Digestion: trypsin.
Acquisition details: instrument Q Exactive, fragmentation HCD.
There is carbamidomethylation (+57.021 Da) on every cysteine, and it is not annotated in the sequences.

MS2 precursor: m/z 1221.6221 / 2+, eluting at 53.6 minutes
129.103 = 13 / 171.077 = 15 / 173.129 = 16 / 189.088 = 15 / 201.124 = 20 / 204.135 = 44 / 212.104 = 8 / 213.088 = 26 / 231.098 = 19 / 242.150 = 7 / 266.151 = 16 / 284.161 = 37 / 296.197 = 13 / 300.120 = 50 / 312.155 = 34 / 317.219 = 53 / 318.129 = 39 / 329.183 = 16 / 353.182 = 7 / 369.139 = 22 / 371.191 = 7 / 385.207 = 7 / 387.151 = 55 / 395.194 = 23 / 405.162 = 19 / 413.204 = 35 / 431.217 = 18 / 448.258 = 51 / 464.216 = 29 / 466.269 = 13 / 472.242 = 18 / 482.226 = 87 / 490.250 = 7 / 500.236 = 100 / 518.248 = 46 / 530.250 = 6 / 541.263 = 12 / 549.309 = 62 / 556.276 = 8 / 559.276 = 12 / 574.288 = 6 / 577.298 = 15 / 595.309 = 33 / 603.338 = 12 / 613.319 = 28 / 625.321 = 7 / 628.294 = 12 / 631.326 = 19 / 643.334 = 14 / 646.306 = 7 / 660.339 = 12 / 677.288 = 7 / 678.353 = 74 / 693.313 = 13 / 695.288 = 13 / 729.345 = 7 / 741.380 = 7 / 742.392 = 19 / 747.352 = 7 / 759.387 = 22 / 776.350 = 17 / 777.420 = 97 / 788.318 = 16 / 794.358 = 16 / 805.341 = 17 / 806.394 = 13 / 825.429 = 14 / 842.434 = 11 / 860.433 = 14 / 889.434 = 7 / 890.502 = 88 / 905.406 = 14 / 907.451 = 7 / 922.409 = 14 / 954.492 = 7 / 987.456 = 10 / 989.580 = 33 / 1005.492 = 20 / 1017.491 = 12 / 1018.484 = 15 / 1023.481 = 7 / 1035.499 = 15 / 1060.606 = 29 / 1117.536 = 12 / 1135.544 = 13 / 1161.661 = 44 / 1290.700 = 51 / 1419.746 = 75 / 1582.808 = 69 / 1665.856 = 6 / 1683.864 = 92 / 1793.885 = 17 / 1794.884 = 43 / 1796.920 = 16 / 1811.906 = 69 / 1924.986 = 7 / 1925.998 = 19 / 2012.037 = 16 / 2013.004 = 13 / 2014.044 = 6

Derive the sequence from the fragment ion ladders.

The precursor has m/z 1221.6221 and charge 2+, which gives a neutral mass of 2441.230 Da.

y ions in order from the C-terminus, measured from water plus a proton (19.018):
y2 204.135: +185.117 = a gap that may be G + K (this step gives no order)
y3 317.219: +113.084 = L/I
y4 448.258: +131.039 = M
y5 549.309: +101.051 = T
y6 678.353: +129.044 = E
y7 777.420: +99.067 = V
y8 890.502: +113.082 = L/I
y9 989.580: +99.078 = V
y10 1060.606: +71.026 = A
y11 1161.661: +101.055 = T
y12 1290.700: +129.039 = E
y13 1419.746: +129.046 = E
y14 1582.808: +163.062 = Y
y15 1683.864: +101.056 = T
y16 1811.906: +128.042 = Q
y17 1924.986: +113.080 = L/I
y18 2012.037: +87.051 = S
Last y -> MH+ (whole peptide): 430.20 = an open gap

b series from the N-terminal end, starting value H+ (1.007):
b2 201.124: +200.117 = a gap that may be L/I + S, or T + V (this step gives no order)
b4 431.217: +230.093 = a gap that may be E + T, or M + V (this step gives no order)
b5 518.248: +87.031 = S
b6 631.326: +113.078 = L/I
b7 759.387: +128.061 = Q
b8 860.433: +101.046 = T

From these steps alone: [gap 200.117][gap 230.093]SLQTYEETAVLVETML[gap 185.117]. L stands for leucine or isoleucine, which have the same mass.

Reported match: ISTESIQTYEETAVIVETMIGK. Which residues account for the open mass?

IS weighs 200.116, for the gap of 200.117.
TE weighs 230.090, for the gap of 230.093.
GK weighs 185.116, for the gap of 185.117.
The whole peptide comes to 2441.225 Da, against 2441.230 measured.

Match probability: 0.99
Peak identities: 500.24 -> b_5-H2O; 777.42 -> y_7; 1683.86 -> y_15; 890.50 -> y_8; 1419.75 -> y_13; 678.35 -> y_6; 1811.91 -> y_16; 1582.81 -> y_14; 549.31 -> y_5; 317.22 -> y_3; 448.26 -> y_4; 1290.70 -> y_12; 300.12 -> int STE-H2O; 518.25 -> b_5; 204.14 -> y_2; 1161.66 -> y_11; 1794.88 -> y_16-NH3; 318.13 -> int STE; 284.16 -> b_3-H2O; 413.20 -> b_4-H2O; 989.58 -> y_9; 1060.61 -> y_10; 613.32 -> b_6-H2O; 213.09 -> int TE-H2O; 759.39 -> b_7; 201.12 -> b_2; 1005.49 -> b_9-H2O; 631.33 -> b_6; 231.10 -> int TE; 405.16 -> int STES; 431.22 -> b_4; 1793.89 -> y_16-H2O; 173.13 -> a_2; 2012.04 -> y_18; 329.18 -> int SIQ; 189.09 -> int ST; 171.08 -> int ST-H2O; 860.43 -> b_8; 129.10 -> y_1-H2O; 660.34 -> y_6-H2O; 603.34 -> a_6; 842.43 -> y_15²⁺; 490.25 -> a_5; 1924.99 -> y_17; 741.38 -> b_7-H2O; 242.15 -> int IQ; 954.49 -> y_17-NH3²⁺; 1665.86 -> y_15-H2O